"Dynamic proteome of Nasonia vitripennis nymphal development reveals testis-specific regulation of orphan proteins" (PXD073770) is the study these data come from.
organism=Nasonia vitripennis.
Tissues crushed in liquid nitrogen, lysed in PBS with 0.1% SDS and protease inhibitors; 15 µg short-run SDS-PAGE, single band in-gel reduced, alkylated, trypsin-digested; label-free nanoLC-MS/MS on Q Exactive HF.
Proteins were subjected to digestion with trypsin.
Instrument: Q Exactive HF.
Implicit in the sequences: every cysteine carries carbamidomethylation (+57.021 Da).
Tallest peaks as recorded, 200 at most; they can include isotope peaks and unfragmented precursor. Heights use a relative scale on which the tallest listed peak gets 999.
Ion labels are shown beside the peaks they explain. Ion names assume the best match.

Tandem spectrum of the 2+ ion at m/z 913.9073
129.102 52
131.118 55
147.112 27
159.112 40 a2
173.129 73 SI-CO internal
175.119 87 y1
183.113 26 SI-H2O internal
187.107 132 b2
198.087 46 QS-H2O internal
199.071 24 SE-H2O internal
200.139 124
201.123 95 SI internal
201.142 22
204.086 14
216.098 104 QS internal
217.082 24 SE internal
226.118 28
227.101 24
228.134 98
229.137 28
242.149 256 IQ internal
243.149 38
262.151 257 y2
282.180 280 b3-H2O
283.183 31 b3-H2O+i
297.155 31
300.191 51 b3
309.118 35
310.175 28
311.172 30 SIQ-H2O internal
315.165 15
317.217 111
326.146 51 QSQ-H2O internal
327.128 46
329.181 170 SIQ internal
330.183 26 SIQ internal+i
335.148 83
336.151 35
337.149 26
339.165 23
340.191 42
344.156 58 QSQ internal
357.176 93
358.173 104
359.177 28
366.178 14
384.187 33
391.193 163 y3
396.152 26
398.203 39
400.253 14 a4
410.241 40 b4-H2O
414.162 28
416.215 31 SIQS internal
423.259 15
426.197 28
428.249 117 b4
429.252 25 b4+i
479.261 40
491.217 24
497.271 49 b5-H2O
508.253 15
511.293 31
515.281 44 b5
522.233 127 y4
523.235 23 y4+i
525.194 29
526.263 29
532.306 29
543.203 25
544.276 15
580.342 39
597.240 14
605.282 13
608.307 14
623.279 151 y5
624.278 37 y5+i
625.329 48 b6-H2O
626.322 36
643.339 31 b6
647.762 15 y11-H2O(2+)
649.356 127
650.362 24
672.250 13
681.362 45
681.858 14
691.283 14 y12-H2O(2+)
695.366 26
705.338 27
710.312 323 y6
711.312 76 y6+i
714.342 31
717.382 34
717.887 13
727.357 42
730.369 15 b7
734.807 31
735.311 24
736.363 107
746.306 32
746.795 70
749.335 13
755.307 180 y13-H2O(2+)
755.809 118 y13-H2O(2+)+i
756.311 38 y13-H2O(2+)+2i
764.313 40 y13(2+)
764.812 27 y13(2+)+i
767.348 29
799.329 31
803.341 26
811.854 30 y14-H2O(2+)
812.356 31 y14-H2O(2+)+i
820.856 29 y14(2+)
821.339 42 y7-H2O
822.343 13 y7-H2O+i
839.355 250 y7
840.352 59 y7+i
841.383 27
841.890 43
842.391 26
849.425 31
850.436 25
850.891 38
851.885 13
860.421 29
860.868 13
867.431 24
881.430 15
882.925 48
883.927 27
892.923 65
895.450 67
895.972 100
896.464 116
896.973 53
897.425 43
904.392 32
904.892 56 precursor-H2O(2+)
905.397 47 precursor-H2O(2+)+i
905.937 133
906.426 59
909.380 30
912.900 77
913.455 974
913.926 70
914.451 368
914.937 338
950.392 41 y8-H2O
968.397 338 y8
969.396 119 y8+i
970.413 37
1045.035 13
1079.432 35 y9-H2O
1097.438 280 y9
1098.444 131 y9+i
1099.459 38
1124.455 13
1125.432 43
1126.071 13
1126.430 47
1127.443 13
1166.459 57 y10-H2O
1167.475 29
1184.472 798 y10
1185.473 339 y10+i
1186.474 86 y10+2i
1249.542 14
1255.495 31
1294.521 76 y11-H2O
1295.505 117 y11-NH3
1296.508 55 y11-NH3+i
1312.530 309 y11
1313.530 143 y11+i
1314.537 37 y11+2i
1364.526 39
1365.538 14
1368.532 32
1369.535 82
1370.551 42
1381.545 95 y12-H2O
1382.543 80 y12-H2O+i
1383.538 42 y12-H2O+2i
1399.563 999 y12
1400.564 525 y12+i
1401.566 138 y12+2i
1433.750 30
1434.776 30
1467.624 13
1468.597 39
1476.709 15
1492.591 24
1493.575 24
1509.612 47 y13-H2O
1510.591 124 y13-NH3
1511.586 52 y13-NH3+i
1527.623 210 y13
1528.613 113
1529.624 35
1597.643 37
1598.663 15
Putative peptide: VSIQSQSEEESTMESR
Probability: 0.99
Mods: none; Chemical formula: C71H119N21O33S; Calculated mass: 1825.8000 Da; Precursor error: +0.0 ppm; Backbone bonds with an ion: 14 of 15; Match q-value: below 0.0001; Measured neutral mass: 1825.800 Da; Residues whose order the peaks leave open: V1-S2